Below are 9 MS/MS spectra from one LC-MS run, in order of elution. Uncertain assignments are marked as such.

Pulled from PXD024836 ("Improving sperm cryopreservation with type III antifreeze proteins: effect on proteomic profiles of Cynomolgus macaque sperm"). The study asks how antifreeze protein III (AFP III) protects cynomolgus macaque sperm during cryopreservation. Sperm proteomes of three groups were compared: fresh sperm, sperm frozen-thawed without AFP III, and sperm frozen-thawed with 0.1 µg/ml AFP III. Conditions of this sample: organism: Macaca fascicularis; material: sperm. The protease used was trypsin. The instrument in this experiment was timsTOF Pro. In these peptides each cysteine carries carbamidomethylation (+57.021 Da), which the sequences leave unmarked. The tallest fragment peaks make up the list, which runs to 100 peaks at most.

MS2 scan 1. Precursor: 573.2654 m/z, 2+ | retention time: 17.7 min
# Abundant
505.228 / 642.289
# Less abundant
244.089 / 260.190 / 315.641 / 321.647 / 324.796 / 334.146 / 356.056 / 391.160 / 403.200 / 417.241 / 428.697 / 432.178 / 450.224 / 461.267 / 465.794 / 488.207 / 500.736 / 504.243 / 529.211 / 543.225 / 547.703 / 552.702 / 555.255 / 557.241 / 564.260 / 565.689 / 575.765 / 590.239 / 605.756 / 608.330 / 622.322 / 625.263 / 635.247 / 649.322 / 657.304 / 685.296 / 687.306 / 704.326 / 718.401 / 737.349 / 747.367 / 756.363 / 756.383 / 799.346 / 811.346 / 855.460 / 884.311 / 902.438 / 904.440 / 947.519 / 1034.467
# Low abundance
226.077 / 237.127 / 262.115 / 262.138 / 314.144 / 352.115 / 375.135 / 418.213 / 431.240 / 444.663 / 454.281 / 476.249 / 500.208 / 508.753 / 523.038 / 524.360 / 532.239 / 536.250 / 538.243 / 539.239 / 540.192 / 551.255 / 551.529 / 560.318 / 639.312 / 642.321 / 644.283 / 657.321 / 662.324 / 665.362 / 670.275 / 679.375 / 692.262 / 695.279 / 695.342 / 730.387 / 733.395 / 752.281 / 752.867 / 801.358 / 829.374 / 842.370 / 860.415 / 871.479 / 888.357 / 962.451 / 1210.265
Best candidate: ENFIHSENR [98%]
Mods: none
Monoisotopic mass: 1144.5261 Da
What each peak is:
226.077 b2-H2O
244.089 b2
321.647 y5 2+
391.160 b3
418.213 y3
476.249 a4
488.207 y4-NH3
504.243 b4
505.228 y4
508.753 y8 2+
564.260 precursor-H2O 2+
625.263 y5-NH3
642.289 y5
737.349 y6-H2O
902.438 y7

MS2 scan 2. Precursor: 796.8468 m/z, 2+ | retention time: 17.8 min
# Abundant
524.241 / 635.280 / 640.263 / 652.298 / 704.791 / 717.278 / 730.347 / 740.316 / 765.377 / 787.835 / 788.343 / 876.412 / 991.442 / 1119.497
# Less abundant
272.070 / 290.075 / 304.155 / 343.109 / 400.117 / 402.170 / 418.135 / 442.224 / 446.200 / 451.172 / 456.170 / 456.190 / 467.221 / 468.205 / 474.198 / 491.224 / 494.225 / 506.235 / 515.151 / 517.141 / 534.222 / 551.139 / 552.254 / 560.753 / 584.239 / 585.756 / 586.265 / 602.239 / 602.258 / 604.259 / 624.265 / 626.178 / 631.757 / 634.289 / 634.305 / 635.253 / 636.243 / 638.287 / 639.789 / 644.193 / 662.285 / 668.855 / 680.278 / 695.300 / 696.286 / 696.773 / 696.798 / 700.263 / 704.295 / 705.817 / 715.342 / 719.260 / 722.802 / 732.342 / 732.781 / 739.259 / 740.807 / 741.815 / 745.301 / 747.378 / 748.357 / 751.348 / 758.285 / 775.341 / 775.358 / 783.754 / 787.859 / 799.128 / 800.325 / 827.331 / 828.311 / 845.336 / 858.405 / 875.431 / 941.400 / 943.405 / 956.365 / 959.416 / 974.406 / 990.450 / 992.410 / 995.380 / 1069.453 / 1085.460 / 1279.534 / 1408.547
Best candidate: LAECQDQ(-17.03)LQGYER [70%]
What each peak is:
290.075 int EC
304.155 y2
418.135 int ECQ
446.200 a4
456.190 b4-H2O
467.221 y3
468.205 int QDQ(-17.03)L
474.198 b4
506.235 y4-H2O
515.151 int CQDQ(-17.03)
524.241 y4
584.239 b5-H2O
602.258 b5
631.757 y10-NH3 2+
634.289 y5-H2O
635.280 y5-NH3
640.263 y10 2+
652.298 y5
696.286 y11-NH3 2+
700.263 b6-NH3
704.791 y11 2+
717.278 b6
740.316 y12 2+
747.378 y6-H2O
748.357 y6-NH3
765.377 y6
787.835 precursor-H2O 2+
788.343 precursor-NH3 2+
828.311 b7
858.405 y7-H2O
876.412 y7
941.400 b8
974.406 y8-NH3
991.442 y8
1069.453 b9
1119.497 y9
1279.534 y10
1408.547 y11

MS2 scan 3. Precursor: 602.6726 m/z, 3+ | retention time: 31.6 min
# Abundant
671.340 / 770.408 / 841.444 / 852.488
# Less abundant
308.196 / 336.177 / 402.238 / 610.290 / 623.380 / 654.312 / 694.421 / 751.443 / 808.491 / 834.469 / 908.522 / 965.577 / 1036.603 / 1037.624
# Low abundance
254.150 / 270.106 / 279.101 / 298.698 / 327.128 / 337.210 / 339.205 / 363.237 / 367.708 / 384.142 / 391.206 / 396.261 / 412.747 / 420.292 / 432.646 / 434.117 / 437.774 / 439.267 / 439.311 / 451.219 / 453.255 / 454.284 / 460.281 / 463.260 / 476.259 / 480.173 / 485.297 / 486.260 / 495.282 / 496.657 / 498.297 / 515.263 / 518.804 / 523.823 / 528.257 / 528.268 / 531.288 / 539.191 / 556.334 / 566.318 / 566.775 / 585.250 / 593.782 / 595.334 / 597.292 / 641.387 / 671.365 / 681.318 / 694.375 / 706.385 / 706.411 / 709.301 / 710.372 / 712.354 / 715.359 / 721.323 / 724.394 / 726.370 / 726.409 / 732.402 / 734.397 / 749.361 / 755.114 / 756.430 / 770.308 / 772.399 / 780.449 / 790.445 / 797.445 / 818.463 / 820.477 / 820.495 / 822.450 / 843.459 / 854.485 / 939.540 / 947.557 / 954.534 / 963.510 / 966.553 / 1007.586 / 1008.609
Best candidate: KPVLGQAGTLAVGT(-18.01)EGGLR [80%] / KPVLGQAGTLAVGTE(-18.01)GGLR [5%]
What each peak is (best match):
270.106 int GT(-18.01)E
308.196 b3-NH3
327.128 int GT(-18.01)EG
336.177 y7 2+
339.205 b7-NH3 2+
367.708 b8-NH3 2+
402.238 y4
420.292 b4-H2O
518.804 b11 2+
531.288 y5
597.292 y6-NH3
623.380 b6
654.312 y7-NH3
671.340 y7
694.375 b15-NH3 2+
694.421 b7
732.402 y16-H2O 2+
751.443 b8
770.408 y8
834.469 b9-H2O
841.444 y9
852.488 b9
947.557 b10-H2O
954.534 y10
965.577 b10
1008.609 a11
1036.603 b11

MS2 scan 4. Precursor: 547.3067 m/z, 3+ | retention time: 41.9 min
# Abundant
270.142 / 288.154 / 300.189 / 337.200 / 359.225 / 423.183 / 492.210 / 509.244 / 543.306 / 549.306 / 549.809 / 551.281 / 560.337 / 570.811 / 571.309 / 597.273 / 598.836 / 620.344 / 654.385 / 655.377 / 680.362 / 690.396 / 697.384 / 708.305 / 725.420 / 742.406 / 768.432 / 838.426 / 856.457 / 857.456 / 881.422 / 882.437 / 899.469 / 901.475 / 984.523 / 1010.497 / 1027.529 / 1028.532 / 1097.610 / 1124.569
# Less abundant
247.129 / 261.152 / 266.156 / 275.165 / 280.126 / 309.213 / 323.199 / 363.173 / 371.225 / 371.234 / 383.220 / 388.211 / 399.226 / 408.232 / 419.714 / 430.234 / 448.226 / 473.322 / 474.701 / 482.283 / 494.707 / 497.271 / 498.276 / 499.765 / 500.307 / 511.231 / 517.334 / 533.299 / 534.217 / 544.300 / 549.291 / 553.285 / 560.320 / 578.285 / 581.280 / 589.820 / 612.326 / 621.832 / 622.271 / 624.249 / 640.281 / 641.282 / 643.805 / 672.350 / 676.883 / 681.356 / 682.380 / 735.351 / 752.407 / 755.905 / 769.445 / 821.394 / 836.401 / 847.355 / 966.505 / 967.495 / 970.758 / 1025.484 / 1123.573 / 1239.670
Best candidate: unassigned

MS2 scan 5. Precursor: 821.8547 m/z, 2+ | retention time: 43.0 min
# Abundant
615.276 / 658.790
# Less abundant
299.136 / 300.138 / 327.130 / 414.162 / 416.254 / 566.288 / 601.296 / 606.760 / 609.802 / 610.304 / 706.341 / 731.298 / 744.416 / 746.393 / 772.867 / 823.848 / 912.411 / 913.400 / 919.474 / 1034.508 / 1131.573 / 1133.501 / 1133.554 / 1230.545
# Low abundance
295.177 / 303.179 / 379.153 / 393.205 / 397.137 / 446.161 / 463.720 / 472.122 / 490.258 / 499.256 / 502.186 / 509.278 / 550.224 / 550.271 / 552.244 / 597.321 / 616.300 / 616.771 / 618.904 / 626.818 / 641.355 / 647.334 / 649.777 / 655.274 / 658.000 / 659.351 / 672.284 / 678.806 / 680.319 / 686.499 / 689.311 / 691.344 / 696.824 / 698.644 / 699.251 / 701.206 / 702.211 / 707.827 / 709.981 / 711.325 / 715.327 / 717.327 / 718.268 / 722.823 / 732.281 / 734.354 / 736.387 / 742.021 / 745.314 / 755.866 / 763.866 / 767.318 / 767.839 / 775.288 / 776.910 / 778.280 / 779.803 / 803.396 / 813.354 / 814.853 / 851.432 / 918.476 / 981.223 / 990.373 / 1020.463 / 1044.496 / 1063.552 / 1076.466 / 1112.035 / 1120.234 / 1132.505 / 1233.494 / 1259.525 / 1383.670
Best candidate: YYSPGYS(+79.97)DTLLQR [60%] / YYSPGYSDT(+79.97)LLQR [35%]
What each peak is (best match):
299.136 a2
303.179 y2
327.130 b2
414.162 b3
416.254 y3
550.224 b5-H2O
566.288 y10-H3PO4 2+
606.760 y10-NH3 2+
609.802 y11-H3PO4 2+
615.276 y10 2+
649.777 y11-H2O 2+
658.790 y11 2+
691.344 y12-H3PO4 2+
731.298 b6
772.867 precursor-H3PO4 2+
813.354 precursor-NH3 2+
912.411 y7
1034.508 y9-H3PO4
1131.573 y10-H3PO4
1132.505 y9

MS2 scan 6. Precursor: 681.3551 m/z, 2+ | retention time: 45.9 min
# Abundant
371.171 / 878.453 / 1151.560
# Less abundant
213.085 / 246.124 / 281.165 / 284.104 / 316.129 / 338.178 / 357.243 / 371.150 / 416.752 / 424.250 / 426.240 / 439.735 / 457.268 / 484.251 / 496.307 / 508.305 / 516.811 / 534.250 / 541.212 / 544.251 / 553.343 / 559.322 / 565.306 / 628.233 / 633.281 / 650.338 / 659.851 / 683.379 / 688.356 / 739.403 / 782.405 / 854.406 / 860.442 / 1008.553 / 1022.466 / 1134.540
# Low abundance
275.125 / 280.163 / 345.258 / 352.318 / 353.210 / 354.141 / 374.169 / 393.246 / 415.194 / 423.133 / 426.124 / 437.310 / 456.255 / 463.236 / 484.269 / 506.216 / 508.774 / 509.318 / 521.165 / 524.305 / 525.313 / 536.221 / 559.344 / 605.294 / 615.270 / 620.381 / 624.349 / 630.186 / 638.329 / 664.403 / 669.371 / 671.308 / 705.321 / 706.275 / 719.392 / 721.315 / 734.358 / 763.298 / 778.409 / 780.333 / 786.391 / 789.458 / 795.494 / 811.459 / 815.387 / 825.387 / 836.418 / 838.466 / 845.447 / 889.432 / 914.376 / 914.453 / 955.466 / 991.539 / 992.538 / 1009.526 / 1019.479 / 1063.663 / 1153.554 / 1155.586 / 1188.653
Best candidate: PICLPGTDYVVK [70%]
What each peak is:
371.150 int PGTD
371.171 b3
439.735 y8 2+
484.251 b4
508.305 y4
633.281 int PGTDYV
638.329 b6
854.406 b8
860.442 y8-H2O
878.453 y8
991.539 y9
992.538 y9 isotope
1134.540 y10-NH3
1151.560 y10

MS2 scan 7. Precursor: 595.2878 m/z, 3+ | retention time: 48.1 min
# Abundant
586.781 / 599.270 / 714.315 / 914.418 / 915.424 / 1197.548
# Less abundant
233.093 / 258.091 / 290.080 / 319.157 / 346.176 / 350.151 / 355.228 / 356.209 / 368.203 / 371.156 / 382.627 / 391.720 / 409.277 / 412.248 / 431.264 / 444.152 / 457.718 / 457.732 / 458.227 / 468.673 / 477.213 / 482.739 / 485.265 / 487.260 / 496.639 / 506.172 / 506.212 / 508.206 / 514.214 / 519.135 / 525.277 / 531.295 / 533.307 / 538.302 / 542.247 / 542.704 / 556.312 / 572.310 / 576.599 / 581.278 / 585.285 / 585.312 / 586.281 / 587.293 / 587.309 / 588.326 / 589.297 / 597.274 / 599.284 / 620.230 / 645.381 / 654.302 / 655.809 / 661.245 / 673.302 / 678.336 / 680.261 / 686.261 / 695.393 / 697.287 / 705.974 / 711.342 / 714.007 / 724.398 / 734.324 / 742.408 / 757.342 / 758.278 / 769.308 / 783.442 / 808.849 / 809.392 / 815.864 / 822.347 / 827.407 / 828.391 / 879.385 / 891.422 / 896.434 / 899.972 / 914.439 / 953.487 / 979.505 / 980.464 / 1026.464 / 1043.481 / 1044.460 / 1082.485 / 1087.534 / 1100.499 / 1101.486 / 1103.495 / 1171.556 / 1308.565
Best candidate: TMLLQPGESLGS(-18.01)YSYR [45%] / TMLLQPGESLGSYS(-18.01)YR [45%]
What each peak is (best match):
233.093 b2
346.176 b3
371.156 int PGES
457.718 y8 2+
542.247 y10-NH3 2+
589.297 precursor-H2O 3+
599.284 y11 2+
654.302 y12-H2O 2+
697.287 y6-NH3
711.342 y13-NH3 2+
714.315 y6
809.392 y7-H2O
827.407 y7
896.434 y8-H2O
914.439 y8
1026.464 y9-NH3
1043.481 y9
1082.485 y10-H2O
1100.499 y10
1197.548 y11
1308.565 y12-NH3

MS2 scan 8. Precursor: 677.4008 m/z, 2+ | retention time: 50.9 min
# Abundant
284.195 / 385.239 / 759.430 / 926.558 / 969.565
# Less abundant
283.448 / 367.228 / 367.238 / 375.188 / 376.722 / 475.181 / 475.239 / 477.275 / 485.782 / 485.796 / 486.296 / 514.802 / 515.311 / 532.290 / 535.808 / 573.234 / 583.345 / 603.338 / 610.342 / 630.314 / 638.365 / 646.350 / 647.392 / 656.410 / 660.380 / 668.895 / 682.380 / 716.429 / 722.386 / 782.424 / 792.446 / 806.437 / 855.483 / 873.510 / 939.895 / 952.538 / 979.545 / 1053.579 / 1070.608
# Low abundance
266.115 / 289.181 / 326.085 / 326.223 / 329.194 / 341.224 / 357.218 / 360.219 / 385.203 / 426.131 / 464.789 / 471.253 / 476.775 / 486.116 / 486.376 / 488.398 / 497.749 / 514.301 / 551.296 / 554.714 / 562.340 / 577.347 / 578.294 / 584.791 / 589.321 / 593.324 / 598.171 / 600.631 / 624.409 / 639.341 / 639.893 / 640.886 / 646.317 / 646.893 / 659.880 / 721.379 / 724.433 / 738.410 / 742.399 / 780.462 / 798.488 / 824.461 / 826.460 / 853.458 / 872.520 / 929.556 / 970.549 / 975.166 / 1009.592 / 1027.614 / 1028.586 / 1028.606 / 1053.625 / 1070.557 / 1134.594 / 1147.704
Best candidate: GLLTPIIK(+43.01)DAAAK [75%] / GLITPIIK(+43.01)DAAAK [15%]
What each peak is (best match):
284.195 b3
289.181 y3
360.219 y4
367.238 b4-H2O
385.239 b4
471.253 int IK(+43.01)DA
475.239 y5
476.775 y9-NH3 2+
535.808 y10 2+
583.345 y11-H2O 2+
639.893 y12-H2O 2+
646.350 y6
668.895 precursor-NH3 2+
742.399 y7-NH3
759.430 y7
855.483 y8-NH3
872.520 y8
952.538 y9-NH3
969.565 y9
1053.579 y10-NH3
1070.608 y10

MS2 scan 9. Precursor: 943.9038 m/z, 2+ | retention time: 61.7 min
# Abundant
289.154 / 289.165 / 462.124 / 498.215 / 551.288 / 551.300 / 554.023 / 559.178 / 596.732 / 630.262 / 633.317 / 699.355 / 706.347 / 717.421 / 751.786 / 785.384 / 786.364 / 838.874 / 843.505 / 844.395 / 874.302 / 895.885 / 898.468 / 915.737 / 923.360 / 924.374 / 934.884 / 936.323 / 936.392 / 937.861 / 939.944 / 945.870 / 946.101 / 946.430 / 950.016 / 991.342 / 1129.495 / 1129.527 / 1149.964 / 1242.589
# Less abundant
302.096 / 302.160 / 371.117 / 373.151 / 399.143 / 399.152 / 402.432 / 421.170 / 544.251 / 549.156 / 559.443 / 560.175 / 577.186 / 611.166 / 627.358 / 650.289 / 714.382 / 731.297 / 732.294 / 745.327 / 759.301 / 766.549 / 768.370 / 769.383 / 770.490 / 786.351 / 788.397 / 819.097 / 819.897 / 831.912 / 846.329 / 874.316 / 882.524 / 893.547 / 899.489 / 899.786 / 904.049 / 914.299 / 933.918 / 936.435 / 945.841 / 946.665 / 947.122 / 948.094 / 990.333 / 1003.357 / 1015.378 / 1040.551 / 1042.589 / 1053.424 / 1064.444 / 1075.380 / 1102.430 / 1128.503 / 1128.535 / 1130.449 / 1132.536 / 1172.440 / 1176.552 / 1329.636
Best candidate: PDGECSIDDLSFYVNR [75%]
What each peak is:
289.165 y2
399.152 b4
551.288 y4
559.178 b5
731.297 a7
759.301 b7
768.370 y6-NH3
785.384 y6
846.329 a8
874.316 b8
898.468 y7
1102.430 b10
1128.535 y9